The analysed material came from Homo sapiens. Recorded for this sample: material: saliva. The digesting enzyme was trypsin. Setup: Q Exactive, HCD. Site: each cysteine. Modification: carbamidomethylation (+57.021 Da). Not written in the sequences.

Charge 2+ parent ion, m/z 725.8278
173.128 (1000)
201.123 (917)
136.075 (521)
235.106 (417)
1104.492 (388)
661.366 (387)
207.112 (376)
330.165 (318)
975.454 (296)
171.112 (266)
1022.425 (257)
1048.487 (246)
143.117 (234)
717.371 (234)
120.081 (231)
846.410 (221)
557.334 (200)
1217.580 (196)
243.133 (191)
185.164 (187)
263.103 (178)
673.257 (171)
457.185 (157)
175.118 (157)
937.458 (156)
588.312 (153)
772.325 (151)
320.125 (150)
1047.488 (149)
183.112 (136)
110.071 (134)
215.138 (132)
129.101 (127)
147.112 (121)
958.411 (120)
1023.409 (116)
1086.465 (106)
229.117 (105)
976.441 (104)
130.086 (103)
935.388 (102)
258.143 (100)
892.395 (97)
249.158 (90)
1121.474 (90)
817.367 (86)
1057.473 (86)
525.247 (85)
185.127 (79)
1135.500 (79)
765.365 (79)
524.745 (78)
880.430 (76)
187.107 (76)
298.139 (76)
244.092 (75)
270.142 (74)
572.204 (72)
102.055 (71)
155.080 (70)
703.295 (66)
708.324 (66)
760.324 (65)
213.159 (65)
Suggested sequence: SLEVSYVTDHGPM[Oxidation] (confidence 95%)
Mods: oxidation on M13
Molecular formula: C62H95N15O23S
Theoretical neutral mass: 1449.6446 Da
Backbone bonds with an ion: 10 of 12
Interpreted peaks:
102.055,imm(E)
110.071,imm(H)
136.075,imm(Y)
173.128,a2
183.112,b2-H2O
201.123,b2
263.103,y2
320.125,y3
330.165,b3
457.185,y4
572.204,y5
673.257,y6
708.324,y7-CH4SO
772.325,y7
935.388,y8
976.441,b9-H2O
1022.425,y9
1121.474,y10
Probably co-isolated: AYLEEECPATLR, charge 2, m/z 726.34; its peaks: y1 175.118, b2 235.106, y5 557.334, y6 717.371, y7 846.410, y8 975.454, y9 1104.492, y10 1217.580